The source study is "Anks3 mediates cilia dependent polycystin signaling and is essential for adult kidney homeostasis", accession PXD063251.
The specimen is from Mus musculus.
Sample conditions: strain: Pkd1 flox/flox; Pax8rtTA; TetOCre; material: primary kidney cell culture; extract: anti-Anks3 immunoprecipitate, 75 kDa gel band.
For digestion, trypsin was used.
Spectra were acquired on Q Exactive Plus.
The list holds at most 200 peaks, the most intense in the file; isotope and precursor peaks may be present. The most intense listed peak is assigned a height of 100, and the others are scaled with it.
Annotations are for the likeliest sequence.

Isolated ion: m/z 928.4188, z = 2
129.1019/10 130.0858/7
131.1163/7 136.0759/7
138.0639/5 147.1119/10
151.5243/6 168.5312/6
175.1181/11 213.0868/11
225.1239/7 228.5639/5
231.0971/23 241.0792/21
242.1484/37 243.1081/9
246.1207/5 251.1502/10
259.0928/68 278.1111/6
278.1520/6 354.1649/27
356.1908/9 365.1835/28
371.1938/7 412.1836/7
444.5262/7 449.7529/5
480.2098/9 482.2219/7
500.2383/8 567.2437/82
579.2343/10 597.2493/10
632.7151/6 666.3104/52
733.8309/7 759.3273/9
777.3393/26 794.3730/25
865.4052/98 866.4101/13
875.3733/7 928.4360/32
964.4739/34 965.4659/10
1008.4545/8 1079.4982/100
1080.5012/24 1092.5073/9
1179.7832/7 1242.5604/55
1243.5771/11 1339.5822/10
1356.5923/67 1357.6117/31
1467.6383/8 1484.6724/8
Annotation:
| m/z | ion |
|---|---|
| 147.11 | y1 |
| 278.15 | y2 |
| 365.18 | y3 |
| 480.21 | y4 |
| 567.24 | y5 |
| 666.31 | y6 |
| 794.37 | y7 |
| 865.41 | y8 |
| 964.47 | y9 |
| 1079.50 | y10 |
| 1242.56 | y11 |
| 1356.59 | y12 |
| 1484.67 | y13 |
| 259.09 | b2 |
| 500.24 | b4 |
| 777.34 | b6 |
| 129.10 | y1-H2O |
| 130.09 | y1-NH3 |
| 1339.58 | y12-NH3 |
| 1467.64 | y13-NH3 |
| 733.83 | y13-H2O++ |
| 241.08 | b2-H2O |
| 354.16 | b3-H2O |
| 482.22 | b4-H2O |
| 597.25 | b5-NH3 |
| 759.33 | b6-H2O |
| 231.10 | a2 |
| 242.15 | internal LQ |
| 243.11 | internal QN |
| 278.11 | internal NY |
| 356.19 | internal LQN |
| 371.19 | internal ELQ |
| 136.08 | imm. Y |
| 866.41 | y8 isotope |
| 1080.50 | y10 isotope |
Ranking:
  EELQNYDVAQVSDSMK (0.99)
Calculated mass: 1854.8306 Da
Precursor mass error: -4.0 ppm
Cleavages seen: 14 of 15
Protein: Protein ecdysoneless homolog (Ecd, Q9CS74)